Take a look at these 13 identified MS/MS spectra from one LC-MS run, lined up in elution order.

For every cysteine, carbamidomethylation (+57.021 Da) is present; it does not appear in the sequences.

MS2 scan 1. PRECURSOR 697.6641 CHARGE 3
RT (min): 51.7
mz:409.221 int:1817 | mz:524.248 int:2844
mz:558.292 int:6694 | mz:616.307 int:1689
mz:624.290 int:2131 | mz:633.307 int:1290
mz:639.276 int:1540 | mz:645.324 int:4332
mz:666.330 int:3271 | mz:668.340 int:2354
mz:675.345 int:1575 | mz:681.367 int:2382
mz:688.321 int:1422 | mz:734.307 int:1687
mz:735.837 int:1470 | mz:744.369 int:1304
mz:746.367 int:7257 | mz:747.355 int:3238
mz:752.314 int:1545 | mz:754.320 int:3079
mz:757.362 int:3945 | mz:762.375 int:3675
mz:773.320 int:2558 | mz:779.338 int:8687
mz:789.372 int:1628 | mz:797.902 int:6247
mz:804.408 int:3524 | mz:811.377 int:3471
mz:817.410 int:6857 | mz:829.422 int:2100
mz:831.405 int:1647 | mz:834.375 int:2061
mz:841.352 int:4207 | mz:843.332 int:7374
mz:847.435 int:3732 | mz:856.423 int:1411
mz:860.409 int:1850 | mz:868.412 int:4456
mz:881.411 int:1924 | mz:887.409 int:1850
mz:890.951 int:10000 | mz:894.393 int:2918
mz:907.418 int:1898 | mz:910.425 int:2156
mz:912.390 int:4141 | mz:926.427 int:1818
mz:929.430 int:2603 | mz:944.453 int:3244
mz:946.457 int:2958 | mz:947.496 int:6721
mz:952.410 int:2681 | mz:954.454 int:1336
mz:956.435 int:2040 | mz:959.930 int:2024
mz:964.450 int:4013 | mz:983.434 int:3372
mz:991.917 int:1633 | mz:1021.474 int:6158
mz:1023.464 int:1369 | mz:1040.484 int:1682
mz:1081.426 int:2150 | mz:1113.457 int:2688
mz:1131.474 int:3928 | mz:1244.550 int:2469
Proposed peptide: SEELKIEDNSEATSPQEGK (confidence 90%)
Calculated mass: 2089.9651 Da; Explained intensity: 20%; Protein: Uncharacterized protein (TGRH88_034210, A0A7J6K5G0)
Ions assigned: y7 = 746.367, y8 = 817.410, y5 = 558.292, y6 = 645.324, b8 = 944.453, y9 = 946.457, y9-17 = 929.430, y12-18 = 1244.550, b7 = 829.422, b9-18 = 1040.484
Probable second peptide in the scan: DGDNQSRPSSSLM(+15.99)GDDFSR, 3+, precursor 696.30. Ions: y3 = 409.221, y4 = 524.248, y5 = 639.276, b7 = 773.320, y7 = 843.332, b11 = 1131.474

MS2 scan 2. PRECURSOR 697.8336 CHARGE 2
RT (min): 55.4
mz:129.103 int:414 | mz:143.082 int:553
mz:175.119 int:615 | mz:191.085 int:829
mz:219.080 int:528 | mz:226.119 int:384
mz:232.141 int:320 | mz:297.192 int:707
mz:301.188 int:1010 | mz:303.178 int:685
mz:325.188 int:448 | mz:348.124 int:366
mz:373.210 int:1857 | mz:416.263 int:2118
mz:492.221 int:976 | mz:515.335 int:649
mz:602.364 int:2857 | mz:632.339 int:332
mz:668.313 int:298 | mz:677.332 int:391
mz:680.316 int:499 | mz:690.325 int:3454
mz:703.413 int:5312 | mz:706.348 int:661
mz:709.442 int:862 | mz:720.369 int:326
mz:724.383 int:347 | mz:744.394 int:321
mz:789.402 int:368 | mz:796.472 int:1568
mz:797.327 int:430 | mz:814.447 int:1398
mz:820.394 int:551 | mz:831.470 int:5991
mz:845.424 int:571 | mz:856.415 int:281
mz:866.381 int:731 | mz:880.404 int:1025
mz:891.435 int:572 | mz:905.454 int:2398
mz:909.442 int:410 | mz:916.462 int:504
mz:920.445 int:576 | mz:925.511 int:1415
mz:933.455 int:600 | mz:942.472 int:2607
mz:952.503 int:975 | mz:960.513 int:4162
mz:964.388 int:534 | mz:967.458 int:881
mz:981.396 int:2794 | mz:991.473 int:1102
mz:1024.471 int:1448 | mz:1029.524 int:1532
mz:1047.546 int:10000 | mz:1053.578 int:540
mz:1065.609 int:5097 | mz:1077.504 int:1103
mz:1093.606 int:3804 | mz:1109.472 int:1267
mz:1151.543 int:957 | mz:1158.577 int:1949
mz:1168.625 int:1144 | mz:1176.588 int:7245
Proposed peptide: SMESEQTSVLAGR (confidence 99%)
Calculated mass: 1393.6507 Da; Explained intensity: 47%; Protein: Transcription elongation factor A TFIIS (BN1205_014110, A0A0F7USK4)
Ions assigned: y10 = 1047.546, y11 = 1176.588, y8 = 831.470, y7 = 703.413, y9 = 960.513, y6 = 602.364, y4 = 416.263, y11-18 = 1158.577, y8-17 = 814.447, a2 = 191.085, y3 = 303.178, y5 = 515.335, y1 = 175.119, b2 = 219.080, b3 = 348.124, y2 = 232.141

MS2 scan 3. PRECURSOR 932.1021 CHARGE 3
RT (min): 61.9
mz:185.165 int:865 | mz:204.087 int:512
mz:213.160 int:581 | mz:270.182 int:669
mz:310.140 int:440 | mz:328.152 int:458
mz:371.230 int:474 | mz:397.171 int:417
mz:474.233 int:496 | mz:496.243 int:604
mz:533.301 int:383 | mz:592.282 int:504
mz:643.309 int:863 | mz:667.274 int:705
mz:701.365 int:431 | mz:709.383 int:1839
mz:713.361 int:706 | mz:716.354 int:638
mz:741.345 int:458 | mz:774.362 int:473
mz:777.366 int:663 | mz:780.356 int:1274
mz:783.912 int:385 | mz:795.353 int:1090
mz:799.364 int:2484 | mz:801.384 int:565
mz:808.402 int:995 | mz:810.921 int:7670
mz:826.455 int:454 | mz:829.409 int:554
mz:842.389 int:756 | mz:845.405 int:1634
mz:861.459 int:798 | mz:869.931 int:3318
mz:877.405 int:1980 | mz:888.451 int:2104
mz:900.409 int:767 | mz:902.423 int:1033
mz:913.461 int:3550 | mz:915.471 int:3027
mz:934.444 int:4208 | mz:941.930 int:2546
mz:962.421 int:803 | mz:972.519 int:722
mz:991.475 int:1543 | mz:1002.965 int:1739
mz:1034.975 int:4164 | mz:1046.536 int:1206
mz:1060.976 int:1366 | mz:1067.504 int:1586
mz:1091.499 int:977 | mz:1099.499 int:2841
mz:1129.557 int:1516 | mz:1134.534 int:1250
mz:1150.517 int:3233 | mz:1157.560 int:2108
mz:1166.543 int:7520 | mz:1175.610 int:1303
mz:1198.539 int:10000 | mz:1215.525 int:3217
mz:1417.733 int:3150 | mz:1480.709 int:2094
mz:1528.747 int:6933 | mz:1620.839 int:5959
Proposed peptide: VLGEPTESVEASDAEDEKKLEM(+15.99)DEK (confidence 90%)
Calculated mass: 2793.2750 Da; Explained intensity: 35%
Ions assigned: y21^2 = 1198.539, y21-64^2 = 1166.543, y18^2 = 1034.975, y19^2 = 1099.499, y16^2 = 941.930, y12 = 1480.709, y15^2 = 877.405, y15-64^2 = 845.405, y19-64^2 = 1067.504, y17^2 = 991.475, y6 = 780.356, a2 = 185.165, y22^3 = 842.389, y5 = 667.274, b3 = 270.182, y6-64 = 716.354, b2 = 213.160, internal KLE = 371.230, internal EPT = 328.152

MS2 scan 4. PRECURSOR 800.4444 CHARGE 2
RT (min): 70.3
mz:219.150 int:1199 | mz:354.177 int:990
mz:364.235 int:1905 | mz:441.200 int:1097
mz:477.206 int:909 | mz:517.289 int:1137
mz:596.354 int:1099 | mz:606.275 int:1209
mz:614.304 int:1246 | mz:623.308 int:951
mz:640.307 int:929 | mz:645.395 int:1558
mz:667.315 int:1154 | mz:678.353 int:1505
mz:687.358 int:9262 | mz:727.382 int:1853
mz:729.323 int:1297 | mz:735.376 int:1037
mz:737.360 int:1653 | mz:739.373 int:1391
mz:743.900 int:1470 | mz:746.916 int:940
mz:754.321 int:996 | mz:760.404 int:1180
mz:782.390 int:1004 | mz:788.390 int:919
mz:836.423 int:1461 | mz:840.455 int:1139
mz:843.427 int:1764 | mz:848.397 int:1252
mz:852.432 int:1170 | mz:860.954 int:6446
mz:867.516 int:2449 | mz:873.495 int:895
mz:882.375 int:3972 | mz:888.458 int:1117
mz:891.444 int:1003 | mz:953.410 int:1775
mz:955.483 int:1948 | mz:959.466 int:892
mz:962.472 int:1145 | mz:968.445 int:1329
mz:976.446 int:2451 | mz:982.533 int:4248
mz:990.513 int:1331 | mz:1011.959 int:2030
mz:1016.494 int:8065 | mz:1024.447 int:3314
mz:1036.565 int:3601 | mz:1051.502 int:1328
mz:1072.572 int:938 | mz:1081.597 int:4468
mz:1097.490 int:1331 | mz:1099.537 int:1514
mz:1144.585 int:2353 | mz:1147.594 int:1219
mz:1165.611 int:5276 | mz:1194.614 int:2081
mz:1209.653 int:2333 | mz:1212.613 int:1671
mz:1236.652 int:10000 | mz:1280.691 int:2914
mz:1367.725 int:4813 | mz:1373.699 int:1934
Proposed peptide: LLHAEYLDKELQK (confidence 99%)
Calculated mass: 1598.8668 Da; Explained intensity: 36%; Protein: Cof family hydrolase subfamily protein (BN1205_103640, A0A125YMN2)
Ions assigned: y10 = 1236.652, y11^2 = 687.358, y9 = 1165.611, y8 = 1036.565, b10-18 = 1194.614, b8 = 955.483, y11 = 1373.699, b3 = 364.235, b6 = 727.382, b10 = 1212.613, y5 = 645.395, y11-18^2 = 678.353, y12^2 = 743.900, y9-18 = 1147.594, b7 = 840.455, y4 = 517.289, y12-17^2 = 735.376, y7 = 873.495

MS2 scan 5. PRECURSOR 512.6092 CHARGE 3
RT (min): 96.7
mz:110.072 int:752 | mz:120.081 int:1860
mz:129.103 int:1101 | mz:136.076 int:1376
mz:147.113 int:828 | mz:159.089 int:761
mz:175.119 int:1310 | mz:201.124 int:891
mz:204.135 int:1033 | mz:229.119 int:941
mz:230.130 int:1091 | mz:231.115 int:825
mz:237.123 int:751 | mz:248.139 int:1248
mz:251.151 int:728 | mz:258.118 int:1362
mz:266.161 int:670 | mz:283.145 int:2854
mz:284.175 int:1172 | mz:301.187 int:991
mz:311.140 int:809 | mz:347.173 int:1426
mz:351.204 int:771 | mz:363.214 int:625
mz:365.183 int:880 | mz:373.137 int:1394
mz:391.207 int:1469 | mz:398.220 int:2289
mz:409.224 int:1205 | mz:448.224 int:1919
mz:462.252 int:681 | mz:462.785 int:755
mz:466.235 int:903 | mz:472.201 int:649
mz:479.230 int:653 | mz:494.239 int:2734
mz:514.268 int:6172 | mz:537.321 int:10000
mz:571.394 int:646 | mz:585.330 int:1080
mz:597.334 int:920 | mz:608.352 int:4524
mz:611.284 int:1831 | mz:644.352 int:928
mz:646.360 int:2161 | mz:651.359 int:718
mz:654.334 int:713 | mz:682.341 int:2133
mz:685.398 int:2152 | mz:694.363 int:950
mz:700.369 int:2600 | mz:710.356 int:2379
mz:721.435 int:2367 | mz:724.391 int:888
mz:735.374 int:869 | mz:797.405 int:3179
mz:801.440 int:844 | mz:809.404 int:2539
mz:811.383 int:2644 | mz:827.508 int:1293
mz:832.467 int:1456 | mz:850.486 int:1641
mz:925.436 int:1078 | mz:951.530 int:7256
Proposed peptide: LDAADVTELAPGVHK (confidence 99%)
Calculated mass: 1534.7991 Da; Explained intensity: 34%
Ions assigned: y5 = 537.321, y9 = 951.530, y6 = 608.352, y7 = 721.435, y8 = 850.486, internal PGVH = 391.207, y8-18 = 832.467, internal DAAD = 373.137, y2 = 284.175, y1-18 = 129.103, b2 = 229.119, a2 = 201.124, y1 = 147.113, imm H = 110.072, y2-18 = 266.161

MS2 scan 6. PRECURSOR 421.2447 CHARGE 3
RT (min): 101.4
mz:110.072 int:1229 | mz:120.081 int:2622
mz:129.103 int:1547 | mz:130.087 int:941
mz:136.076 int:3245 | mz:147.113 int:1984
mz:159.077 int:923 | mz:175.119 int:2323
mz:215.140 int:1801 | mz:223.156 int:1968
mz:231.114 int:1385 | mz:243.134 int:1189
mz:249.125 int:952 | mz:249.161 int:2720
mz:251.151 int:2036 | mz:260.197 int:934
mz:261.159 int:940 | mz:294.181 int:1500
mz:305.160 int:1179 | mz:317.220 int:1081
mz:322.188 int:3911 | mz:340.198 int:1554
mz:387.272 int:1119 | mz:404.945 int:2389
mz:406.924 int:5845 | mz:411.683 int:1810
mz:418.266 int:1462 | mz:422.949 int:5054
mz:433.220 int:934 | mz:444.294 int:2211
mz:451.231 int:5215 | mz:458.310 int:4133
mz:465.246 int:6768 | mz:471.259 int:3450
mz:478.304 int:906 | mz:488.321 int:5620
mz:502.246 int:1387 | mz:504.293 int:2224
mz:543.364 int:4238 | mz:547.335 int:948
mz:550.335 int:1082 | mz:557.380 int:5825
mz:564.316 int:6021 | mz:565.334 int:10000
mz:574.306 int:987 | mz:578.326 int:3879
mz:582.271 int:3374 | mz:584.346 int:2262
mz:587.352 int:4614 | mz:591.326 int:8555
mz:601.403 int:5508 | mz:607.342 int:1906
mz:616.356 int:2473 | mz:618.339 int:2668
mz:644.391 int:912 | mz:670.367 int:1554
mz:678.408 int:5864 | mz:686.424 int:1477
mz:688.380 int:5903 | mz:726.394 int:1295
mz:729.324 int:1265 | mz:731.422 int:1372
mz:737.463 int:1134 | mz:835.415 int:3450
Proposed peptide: KAAAEIAELAFK (confidence 90%)
Calculated mass: 1260.7078 Da; Explained intensity: 10%
Ions assigned: b5 = 471.259, imm F = 120.081, b6 = 584.346, y1 = 147.113, y5 = 607.342, y1-18 = 129.103, y2 = 294.181, y1-17 = 130.087, y4 = 478.304

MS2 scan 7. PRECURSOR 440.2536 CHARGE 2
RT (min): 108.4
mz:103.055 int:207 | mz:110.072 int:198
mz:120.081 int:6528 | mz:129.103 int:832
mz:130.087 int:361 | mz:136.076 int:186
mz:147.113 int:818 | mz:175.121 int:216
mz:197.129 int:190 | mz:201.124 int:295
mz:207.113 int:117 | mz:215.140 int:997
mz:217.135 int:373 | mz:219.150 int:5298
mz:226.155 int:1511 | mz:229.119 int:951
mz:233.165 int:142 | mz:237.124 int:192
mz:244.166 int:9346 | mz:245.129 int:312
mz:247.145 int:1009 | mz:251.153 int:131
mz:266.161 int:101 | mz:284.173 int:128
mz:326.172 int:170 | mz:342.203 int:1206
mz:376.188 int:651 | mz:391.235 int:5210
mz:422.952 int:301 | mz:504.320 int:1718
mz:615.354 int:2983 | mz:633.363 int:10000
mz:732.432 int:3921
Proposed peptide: FVEIFPK (confidence 99%)
Calculated mass: 878.4902 Da; Explained intensity: 94%
Ions assigned: y5 = 633.363, y2 = 244.166, imm F = 120.081, a2 = 219.150, y3 = 391.235, y6 = 732.432, y5-18 = 615.354, y4 = 504.320, y2-18 = 226.155, internal VEI = 342.203, b2 = 247.145, internal VE = 229.119, y1-18 = 129.103, y1 = 147.113, b3 = 376.188, internal FP-28 = 217.135, y1-17 = 130.087, internal FP = 245.129, internal VE-28 = 201.124

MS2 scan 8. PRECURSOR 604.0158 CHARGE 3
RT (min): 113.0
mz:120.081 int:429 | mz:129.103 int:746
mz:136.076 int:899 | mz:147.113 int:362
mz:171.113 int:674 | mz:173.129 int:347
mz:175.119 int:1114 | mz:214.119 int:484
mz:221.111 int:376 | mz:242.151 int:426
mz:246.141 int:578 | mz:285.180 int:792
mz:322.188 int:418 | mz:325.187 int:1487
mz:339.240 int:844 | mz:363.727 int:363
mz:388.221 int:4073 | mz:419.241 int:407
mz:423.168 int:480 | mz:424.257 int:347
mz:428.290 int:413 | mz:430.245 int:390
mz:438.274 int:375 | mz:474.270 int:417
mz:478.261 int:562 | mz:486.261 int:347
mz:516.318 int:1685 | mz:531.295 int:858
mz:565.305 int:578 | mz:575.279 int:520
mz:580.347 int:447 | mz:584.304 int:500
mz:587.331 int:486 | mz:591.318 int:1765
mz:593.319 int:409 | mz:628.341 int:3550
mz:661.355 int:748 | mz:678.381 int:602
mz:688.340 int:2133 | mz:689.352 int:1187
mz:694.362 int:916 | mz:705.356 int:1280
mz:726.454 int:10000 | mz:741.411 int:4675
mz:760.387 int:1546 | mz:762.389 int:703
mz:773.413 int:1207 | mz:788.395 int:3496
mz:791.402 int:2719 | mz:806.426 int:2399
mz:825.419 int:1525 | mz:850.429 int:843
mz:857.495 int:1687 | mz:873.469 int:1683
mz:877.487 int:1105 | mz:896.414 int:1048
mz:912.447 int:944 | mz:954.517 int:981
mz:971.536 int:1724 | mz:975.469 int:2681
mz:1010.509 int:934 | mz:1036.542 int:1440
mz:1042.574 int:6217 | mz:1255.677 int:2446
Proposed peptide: LGATIVGGVANMPIKPGSK (confidence 99%)
Calculated mass: 1809.0182 Da; Explained intensity: 46%; Protein: rRNA 2'-O-methyltransferase fibrillarin (BN1205_095540, B6K8L1)
Ions assigned: y7 = 726.454, y10 = 1042.574, y4 = 388.221, y13^2 = 628.341, y13 = 1255.677, y12-17^2 = 591.318, y9 = 971.536, y8 = 857.495, y5 = 516.318, b4-18 = 325.187, y9-17 = 954.517, internal PIK = 339.240, y1-18 = 129.103, b2 = 171.113, internal VGG = 214.119, internal PIKPGS = 580.347, b3 = 242.151, b5-18 = 438.274, y7^2 = 363.727, y1 = 147.113

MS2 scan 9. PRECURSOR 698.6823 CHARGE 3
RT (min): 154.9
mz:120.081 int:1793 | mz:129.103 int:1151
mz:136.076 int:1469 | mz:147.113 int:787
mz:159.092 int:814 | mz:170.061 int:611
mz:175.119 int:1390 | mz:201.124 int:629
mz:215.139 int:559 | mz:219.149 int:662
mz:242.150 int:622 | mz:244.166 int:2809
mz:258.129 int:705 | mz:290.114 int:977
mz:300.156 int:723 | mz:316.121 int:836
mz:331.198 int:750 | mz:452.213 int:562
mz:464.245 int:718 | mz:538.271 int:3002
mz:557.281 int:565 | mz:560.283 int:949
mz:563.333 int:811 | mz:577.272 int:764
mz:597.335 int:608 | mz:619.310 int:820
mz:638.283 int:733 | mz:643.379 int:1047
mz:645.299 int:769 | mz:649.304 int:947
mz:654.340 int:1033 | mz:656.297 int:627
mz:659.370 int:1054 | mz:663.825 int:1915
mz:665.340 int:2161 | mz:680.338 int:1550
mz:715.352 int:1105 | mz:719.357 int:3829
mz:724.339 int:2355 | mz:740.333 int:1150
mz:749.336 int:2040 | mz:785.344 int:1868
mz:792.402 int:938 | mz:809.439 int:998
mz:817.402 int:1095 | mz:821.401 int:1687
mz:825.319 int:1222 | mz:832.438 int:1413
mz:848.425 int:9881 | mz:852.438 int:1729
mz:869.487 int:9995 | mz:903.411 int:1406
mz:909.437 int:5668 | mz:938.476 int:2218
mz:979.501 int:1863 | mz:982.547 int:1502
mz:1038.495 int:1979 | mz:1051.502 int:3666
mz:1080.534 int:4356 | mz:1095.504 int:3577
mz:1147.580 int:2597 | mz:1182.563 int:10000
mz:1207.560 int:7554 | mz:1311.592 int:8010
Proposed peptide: IGIELAWESGEGGEKPYMK (confidence 99%)
Calculated mass: 2093.0139 Da; Explained intensity: 32%; Protein: Putative transmembrane protein (BN1205_044900, B9PU35)
Ions assigned: y11 = 1182.563, y12 = 1311.592, y8 = 909.437, y10 = 1095.504, y4 = 538.271, y13^2 = 749.336, y9 = 1038.495, y7 = 852.438, imm Y = 136.076, y1-18 = 129.103, y13-18^2 = 740.333, imm W = 159.092, y1 = 147.113, internal GIE = 300.156, y12^2 = 656.297

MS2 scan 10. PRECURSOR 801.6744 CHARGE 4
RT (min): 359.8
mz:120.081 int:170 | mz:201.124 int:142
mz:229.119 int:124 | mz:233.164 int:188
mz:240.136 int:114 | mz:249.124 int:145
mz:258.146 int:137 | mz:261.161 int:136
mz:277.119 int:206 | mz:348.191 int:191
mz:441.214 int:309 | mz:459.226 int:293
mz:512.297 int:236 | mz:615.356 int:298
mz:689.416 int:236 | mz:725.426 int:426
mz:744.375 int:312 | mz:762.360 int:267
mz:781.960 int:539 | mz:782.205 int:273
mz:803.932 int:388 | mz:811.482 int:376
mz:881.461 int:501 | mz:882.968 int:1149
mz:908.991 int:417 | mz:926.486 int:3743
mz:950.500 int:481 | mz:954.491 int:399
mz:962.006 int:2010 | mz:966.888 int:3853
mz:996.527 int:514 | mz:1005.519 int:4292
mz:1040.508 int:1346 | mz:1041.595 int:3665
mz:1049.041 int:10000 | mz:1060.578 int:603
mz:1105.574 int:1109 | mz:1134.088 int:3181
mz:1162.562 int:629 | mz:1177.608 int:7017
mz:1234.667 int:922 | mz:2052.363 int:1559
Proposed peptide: EFLSLFLSGLSSASSALRPSLPSSQESHLR (confidence 90%)
Calculated mass: 3202.6622 Da; Explained intensity: 69%; Protein: HEAT repeat-containing protein 1 (TGRH88_050540, A0A7J6JY25)
Ions assigned: y20^2 = 1049.041, y23^2 = 1177.608, y19^2 = 1005.519, y17^2 = 926.486, y22^2 = 1134.088, y18^2 = 962.006, y9 = 1040.508, y16^2 = 882.968, y21^2 = 1105.574, y19-18^2 = 996.527, y14^2 = 803.932, b4-18 = 459.226, y4 = 512.297, b2 = 277.119, internal FLS = 348.191, internal FL-28 = 233.164, imm F = 120.081, a2 = 249.124, internal LS = 201.124, internal LSG = 258.146, internal FL = 261.161, internal LSG-18 = 240.136

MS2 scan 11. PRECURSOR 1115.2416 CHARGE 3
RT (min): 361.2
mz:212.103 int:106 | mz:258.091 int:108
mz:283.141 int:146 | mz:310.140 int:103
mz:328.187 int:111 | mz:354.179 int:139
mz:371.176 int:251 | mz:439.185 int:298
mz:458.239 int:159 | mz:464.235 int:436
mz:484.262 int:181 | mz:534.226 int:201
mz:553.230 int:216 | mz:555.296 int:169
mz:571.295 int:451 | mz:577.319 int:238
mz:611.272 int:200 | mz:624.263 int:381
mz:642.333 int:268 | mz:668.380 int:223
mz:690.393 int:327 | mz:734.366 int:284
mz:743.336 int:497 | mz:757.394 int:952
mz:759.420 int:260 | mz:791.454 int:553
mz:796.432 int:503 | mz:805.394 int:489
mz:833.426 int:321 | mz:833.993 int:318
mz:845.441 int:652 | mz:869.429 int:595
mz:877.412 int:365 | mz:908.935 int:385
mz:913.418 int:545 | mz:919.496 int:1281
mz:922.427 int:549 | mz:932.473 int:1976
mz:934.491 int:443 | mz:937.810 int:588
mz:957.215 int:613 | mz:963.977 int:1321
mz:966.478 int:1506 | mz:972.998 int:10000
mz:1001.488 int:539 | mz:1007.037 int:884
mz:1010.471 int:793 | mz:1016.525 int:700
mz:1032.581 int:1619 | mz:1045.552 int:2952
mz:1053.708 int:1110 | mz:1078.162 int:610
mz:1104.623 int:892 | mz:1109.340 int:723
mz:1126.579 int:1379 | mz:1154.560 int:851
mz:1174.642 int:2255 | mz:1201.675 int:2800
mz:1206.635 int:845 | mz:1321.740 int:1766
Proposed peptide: YSPCLLALQPNAAPPDENAFAALQTLLSTEK (confidence 90%)
Calculated mass: 3342.6806 Da; Explained intensity: 43%
Ions assigned: y18^2 = 972.998, y12 = 1321.740, y9 = 1032.581, b10-17 = 1126.579, y18-18^2 = 963.977, y8 = 919.496, y7 = 791.454, b7 = 805.394, y4 = 464.235, internal PPDENA = 624.263, y6 = 690.393, internal PPDE = 439.185, b6 = 734.366, internal PCL = 371.176, y5 = 577.319, internal PCLLAL = 668.380, internal PCLL = 484.262, internal PCLLA = 555.296, internal PNA = 283.141, internal PNAA = 354.179, internal PPD = 310.140

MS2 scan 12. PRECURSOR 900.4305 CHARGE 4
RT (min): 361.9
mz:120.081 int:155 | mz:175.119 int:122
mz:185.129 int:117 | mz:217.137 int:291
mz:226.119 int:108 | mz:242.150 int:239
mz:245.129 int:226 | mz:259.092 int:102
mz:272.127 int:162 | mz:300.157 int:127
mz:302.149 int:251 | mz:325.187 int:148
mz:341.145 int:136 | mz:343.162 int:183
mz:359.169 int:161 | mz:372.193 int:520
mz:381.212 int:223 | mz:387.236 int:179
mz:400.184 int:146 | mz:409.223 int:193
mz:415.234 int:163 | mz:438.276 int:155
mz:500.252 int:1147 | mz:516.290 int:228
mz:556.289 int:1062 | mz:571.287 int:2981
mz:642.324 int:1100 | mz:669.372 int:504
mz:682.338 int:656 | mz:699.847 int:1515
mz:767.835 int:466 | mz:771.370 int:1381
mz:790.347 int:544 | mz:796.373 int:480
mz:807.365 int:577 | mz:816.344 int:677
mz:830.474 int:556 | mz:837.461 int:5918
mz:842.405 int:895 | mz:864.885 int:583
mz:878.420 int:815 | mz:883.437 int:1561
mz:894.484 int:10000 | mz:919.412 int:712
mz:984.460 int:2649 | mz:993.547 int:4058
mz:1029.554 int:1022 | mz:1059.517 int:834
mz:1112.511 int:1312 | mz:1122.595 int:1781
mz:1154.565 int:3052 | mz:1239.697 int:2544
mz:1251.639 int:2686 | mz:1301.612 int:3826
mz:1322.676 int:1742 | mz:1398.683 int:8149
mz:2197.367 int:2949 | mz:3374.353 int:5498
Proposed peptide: LMEEDEDKETVGDACVALGTLAEEVGPAIFFSR (confidence 90%)
Calculated mass: 3597.6855 Da; Explained intensity: 37%; Protein: HEAT repeat-containing protein (BN1205_024070, B9PGR6)
Ions assigned: y8 = 894.484, y7 = 837.461, y9 = 993.547, y11 = 1251.639, y10 = 1122.595, y12 = 1322.676, y4 = 556.289, y5 = 669.372, a2 = 217.137, internal ALG = 242.150, b2 = 245.129, y3 = 409.223, internal VGDA = 343.162, imm F = 120.081, internal VGPA = 325.187, y1 = 175.119, internal GPA = 226.119

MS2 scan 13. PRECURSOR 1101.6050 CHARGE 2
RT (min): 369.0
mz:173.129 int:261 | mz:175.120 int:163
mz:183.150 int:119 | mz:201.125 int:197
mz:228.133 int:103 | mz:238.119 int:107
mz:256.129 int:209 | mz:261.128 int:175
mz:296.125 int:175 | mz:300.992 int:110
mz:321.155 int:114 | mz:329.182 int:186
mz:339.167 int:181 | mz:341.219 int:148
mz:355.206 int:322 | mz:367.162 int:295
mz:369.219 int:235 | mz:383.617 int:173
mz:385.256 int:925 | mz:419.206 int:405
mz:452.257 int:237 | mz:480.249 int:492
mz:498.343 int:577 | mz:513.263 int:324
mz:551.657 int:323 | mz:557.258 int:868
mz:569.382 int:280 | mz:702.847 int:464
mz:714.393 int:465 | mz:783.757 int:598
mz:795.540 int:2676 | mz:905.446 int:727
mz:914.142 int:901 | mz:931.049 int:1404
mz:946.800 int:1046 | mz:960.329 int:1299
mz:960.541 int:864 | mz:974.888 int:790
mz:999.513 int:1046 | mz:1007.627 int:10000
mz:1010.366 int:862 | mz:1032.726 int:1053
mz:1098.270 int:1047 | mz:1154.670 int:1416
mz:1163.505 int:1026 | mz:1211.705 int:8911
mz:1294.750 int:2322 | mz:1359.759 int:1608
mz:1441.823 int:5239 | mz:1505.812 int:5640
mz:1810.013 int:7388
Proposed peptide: TVQPSALFM(+15.99)GFPDLLALPLR (confidence 99%)
Calculated mass: 2201.1918 Da; Explained intensity: 57%
Ions assigned: y9 = 1007.627, y11 = 1211.705, y13 = 1505.812, y13-64 = 1441.823, y7 = 795.540, y12-64 = 1294.750, y3 = 385.256, y4 = 498.343, b5 = 513.263, y5 = 569.382, a2 = 173.129, internal PSA = 256.129, b2 = 201.125, b3 = 329.182, y1 = 175.120, internal PSA-18 = 238.119, internal VQ = 228.133

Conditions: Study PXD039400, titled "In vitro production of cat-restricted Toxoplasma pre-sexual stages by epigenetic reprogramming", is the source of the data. Organisms in this study: Homo sapiens and Toxoplasma gondii RH. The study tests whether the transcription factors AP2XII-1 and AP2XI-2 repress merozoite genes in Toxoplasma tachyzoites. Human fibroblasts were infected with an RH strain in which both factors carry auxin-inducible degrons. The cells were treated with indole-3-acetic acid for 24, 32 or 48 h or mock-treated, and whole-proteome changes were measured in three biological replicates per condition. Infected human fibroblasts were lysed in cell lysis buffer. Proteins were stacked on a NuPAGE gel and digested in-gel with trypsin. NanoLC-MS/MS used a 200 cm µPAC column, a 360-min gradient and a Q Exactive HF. Sample details: strain: RH AP2XII-1 mAID / AP2XI-2 mAID; material: infected human foreskin fibroblast cells; genotype: AP2XII-1 and AP2XI-2 conditional double knockdown (auxin-inducible degron); treatment: indole-3-acetic acid (AP2 depletion); time: 48 h; medium: DMEM with 10% fetal bovine serum. Protease used: trypsin. Instrument used: Q Exactive HF.